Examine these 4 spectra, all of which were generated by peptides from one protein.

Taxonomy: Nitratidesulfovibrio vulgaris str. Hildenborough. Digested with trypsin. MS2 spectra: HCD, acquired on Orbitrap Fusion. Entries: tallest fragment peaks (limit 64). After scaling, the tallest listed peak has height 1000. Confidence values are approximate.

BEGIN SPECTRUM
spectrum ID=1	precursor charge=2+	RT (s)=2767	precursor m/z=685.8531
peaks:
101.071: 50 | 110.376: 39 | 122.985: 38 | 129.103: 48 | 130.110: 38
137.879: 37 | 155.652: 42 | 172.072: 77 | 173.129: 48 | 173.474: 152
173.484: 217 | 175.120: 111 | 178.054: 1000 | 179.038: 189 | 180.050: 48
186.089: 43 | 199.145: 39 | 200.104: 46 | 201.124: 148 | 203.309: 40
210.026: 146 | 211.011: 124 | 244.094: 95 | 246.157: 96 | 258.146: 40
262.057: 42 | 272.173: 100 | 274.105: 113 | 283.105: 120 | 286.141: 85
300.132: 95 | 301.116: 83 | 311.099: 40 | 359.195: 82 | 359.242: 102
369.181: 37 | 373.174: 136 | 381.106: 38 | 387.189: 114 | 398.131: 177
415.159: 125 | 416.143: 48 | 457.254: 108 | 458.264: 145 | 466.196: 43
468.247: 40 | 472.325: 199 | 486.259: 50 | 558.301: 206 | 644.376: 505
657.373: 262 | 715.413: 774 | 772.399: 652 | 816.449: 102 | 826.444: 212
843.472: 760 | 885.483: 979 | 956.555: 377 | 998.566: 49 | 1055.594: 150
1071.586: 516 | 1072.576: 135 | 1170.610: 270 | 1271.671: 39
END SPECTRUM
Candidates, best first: {"NGQDLQAGDIIAR": "firm"}
Labelled peaks:
175.120 → y1
246.157 → y2
359.242 → y3
472.325 → y4
644.376 → y6
715.413 → y7
843.472 → y8
956.555 → y9
1071.586 → y10
172.072 → b2
300.132 → b3
415.159 → b4
826.444 → y8-NH3
283.105 → b3-NH3
398.131 → b4-NH3
244.094 → internal AGD
286.141 → internal GDI
301.116 → internal GQD
101.071 → Imm-Q

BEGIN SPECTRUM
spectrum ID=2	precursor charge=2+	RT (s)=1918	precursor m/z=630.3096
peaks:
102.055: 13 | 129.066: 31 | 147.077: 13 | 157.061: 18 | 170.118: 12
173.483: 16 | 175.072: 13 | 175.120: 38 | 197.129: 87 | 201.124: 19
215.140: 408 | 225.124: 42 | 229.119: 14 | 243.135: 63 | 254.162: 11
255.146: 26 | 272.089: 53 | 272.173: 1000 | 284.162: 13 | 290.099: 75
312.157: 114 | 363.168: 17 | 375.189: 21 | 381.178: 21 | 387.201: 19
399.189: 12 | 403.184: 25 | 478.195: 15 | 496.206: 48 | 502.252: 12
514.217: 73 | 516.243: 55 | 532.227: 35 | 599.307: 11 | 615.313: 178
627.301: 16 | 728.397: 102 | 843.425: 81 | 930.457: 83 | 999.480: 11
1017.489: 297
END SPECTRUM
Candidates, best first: {"EISSDIVEDPR": "firm"}
Labelled peaks:
175.120 → y1
272.173 → y2
387.201 → y3
516.243 → y4
615.313 → y5
728.397 → y6
843.425 → y7
930.457 → y8
1017.489 → y9
243.135 → b2
532.227 → b5
254.162 → y2-H2O
255.146 → y2-NH3
999.480 → y9-H2O
225.124 → b2-H2O
312.157 → b3-H2O
399.189 → b4-H2O
514.217 → b5-H2O
627.301 → b6-H2O
102.055 → a1
215.140 → a2
147.077 → internal SS-CO
157.061 → internal SS-H2O
175.072 → internal SS
201.124 → internal IS
229.119 → internal DI
272.089 → internal SSD-H2O
290.099 → internal SSD
403.184 → internal ISSD

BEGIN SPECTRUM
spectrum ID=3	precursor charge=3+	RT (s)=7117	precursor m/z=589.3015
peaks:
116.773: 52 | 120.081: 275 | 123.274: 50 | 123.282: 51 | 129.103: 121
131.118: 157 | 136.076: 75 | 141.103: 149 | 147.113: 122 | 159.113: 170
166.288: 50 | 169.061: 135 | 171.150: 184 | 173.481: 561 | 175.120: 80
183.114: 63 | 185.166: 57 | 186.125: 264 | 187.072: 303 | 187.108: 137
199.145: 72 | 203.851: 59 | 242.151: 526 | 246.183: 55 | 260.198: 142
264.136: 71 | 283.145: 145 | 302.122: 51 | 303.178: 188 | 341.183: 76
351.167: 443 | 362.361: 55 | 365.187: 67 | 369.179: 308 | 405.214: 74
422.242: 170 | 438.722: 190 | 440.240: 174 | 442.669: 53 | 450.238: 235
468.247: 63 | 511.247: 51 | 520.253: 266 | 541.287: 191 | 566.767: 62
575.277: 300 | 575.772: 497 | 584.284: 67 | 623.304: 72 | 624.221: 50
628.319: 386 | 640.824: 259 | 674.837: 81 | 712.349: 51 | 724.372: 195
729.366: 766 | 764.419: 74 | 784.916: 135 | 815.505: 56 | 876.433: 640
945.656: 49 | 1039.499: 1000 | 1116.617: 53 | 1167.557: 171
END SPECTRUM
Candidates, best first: {"EGLSVLQYFTSTHGAR": "firm"}
Labelled peaks:
175.120 → y1
303.178 → y3
440.240 → y4
541.287 → y5
628.319 → y6
729.366 → y7
365.187 → y7++
876.433 → y8
438.722 → y8++
1039.499 → y9
520.253 → y9++
1167.557 → y10
584.284 → y10++
640.824 → y11++
187.072 → b2
511.247 → y9-H2O++
575.277 → y10-H2O++
575.772 → y10-NH3++
169.061 → b2-H2O
369.179 → b4-H2O
468.247 → b5-H2O
159.113 → internal SV-CO
187.108 → internal SV
242.151 → internal LQ
405.214 → internal LQY
120.081 → Imm-F
136.076 → Imm-Y

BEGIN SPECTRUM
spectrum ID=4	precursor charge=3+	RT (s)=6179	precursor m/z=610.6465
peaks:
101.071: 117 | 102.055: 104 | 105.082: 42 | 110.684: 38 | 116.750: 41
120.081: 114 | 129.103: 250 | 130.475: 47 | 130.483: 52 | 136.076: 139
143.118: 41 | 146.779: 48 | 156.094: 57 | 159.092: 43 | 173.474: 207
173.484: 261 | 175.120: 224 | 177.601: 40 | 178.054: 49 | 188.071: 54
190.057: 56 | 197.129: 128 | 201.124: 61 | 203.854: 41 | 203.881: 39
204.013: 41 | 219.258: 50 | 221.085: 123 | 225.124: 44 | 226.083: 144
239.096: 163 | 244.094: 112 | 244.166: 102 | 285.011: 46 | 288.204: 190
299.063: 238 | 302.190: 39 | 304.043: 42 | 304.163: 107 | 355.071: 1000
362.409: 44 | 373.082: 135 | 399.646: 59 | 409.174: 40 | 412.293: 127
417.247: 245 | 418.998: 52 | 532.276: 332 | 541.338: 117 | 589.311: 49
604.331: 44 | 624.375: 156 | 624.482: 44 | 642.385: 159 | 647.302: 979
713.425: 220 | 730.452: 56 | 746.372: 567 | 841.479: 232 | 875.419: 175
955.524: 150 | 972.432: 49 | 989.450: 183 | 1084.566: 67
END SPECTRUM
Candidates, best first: {"KGLIETAQNEVDDIER": "firm"}
Labelled peaks:
175.120 → y1
304.163 → y2
417.247 → y3
532.276 → y4
647.302 → y5
746.372 → y6
875.419 → y7
989.450 → y8
412.293 → b4
541.338 → b5
642.385 → b6
713.425 → b7
841.479 → b8
955.524 → b9
1084.566 → b10
972.432 → y8-NH3
624.375 → b6-H2O
226.083 → internal NE-H2O
244.094 → internal NE
101.071 → Imm-Q
102.055 → Imm-E

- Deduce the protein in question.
  DNA-directed RNA polymerase subunit beta' (rpoC, Q727C6).

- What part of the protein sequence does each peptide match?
  KGLIETAQNEVDDIER (645-660), EISSDIVEDPR (694-704), EGLSVLQYFTSTHGAR (760-775), NGQDLQAGDIIAR (1100-1112).

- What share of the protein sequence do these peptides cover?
  Sequence coverage: 56/1385 residues, 4%.